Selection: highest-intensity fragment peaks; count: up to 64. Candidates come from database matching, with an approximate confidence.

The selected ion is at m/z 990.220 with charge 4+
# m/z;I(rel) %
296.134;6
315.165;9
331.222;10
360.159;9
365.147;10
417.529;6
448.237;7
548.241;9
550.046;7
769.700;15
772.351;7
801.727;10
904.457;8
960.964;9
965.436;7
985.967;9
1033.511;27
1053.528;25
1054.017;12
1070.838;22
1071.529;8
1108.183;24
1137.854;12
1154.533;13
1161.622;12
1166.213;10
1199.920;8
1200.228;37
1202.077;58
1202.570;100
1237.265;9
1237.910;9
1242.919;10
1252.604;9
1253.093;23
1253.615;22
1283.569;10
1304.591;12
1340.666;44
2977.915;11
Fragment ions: 315.165 internal SVQ; 360.159 b3; 448.237 y4; 548.241 b5; 904.457 y8; 1033.511 y9; 1053.528 y18++; 1070.838 y28+++; 1161.622 y10; 1166.213 y31+++; 1242.919 y33+++
Plausible peptides:
- VMETSAQSSGDHQEQHVSVQEMQELKETLNQAETK selected as M+1 (65%)
- VMETSAQSSGDHQEQHVSVQ(deam)EMQELKETLNQAETK (10%)
- VMETSAQSSGDHQEQHVSVQEMQ(deam)ELKETLNQAETK (10%)
Species: Homo sapiens

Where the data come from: This sample is of Homo sapiens origin. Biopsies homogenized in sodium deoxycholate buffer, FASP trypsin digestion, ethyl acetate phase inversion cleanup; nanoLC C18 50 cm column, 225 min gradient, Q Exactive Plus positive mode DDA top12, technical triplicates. Recorded for this sample: material: colon mucosa biopsy (sigmoid); clinical group: healthy control; method: nanoLC C18, Q Exactive Plus, positive DDA, label-free. The digesting enzyme was trypsin. The technique used to fragment the peptides was HCD.